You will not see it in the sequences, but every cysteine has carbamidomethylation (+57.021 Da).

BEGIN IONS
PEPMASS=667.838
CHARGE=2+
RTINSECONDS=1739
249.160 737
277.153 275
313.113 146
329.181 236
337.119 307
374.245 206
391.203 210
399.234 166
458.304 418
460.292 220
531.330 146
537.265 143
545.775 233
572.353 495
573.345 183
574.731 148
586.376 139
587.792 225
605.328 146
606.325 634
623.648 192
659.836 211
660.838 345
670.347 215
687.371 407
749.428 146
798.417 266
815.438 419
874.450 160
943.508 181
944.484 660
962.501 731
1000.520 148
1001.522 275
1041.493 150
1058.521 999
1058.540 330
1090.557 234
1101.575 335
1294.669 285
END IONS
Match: YINEQDNLGLR (confident, 99%)
Mods: none
Molecular formula: C57H91N17O20
Calculated monoisotopic mass: 1333.6626 Da
Matched intensity: 43%
Backbone bonds with an ion: 6 of 10
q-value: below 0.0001
Precursor neutral mass: 1333.661 Da
Order taken from the database: Y1-I2, L8-R11
Fragment matches: 458.30 is y4, 572.35 is y5 +N, 687.37 is y6 +D, 815.44 is y7 +Q, 944.48 is y8 +E, 1058.52 is y9 +N, 277.15 is b2 +YI, 391.20 is b3 +N, 670.35 is y6-17, 798.42 is y7-17, 1041.49 is y9-17, 249.16 is a2

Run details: The sample material stems from Caulobacter vibrioides NA1000. Recorded for this sample: strain: NA1000; material: whole cells. The digestion used trypsin. Source instrument: timsTOF Pro.